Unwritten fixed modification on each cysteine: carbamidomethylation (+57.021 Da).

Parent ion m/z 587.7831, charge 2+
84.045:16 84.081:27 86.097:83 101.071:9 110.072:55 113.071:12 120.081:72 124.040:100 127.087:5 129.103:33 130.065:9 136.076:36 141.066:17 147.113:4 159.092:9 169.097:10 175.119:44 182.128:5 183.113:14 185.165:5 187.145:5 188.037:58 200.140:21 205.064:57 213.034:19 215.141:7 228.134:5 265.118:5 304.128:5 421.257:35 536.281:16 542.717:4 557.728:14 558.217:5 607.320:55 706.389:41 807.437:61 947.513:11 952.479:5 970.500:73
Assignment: GM(ox)YTVADFVR
Confidence: 99%
Modified residues: oxidation on M2
Molecular formula: C52H79N13O16S
Monoisotopic mass: 1173.5488 Da
Precursor error: +2.4 ppm
Backbone bonds with an ion: 7 of 9
Protein: beta-N-acetylhexosaminidase (DPMN_001001, A0A9D4MGY9)
Precursor neutral mass: 1173.552 Da
Order not shown by the fragments: G1-M2, F8-V9
Explained peaks:
ion	m/z
imm(F)	120.081
imm(Y)	136.076
b2-CH4SO	141.066
y1	175.119
b2	205.064
int. YT	265.118
b3-CH4SO	304.128
y3	421.257
y4	536.281
y5	607.320
y6	706.389
y7	807.437
y8	970.500

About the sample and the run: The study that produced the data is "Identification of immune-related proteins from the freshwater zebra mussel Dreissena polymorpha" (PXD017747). The biological material was derived from Dreissena polymorpha. The enzyme used for digestion was trypsin. The measurements were made on Q Exactive HF.